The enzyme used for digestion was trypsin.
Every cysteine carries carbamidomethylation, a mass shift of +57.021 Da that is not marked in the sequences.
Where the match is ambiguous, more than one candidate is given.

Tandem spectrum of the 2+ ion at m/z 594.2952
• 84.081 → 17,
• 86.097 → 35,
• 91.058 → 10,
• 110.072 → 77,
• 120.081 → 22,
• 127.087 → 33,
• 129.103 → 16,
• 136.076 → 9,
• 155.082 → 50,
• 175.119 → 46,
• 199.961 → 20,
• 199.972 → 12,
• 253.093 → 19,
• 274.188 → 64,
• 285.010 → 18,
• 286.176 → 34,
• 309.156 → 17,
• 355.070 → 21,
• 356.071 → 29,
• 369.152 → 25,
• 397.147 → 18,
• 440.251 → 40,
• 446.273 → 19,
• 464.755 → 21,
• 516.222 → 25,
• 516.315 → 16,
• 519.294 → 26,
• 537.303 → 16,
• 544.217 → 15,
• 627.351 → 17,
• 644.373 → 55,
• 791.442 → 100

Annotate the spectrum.
| m/z | ion |
|---|---|
| 791.44 | y6 |
| 110.07 | imm. H |
| 274.19 | y2 |
| 644.37 | y5 |
| 175.12 | y1 |
| 86.10 | imm. L/I |
| 516.22 | a5 |
| 369.15 | a4 |
| 120.08 | imm. F |
| 464.76 | y7²⁺ |
| 253.09 | int(DH) |
| 397.15 | b4 |
| 627.35 | y5-NH3 |
| 516.32 | y4 |
| 544.22 | b5 |

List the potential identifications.
#1 GSDHFQLEVR (99%)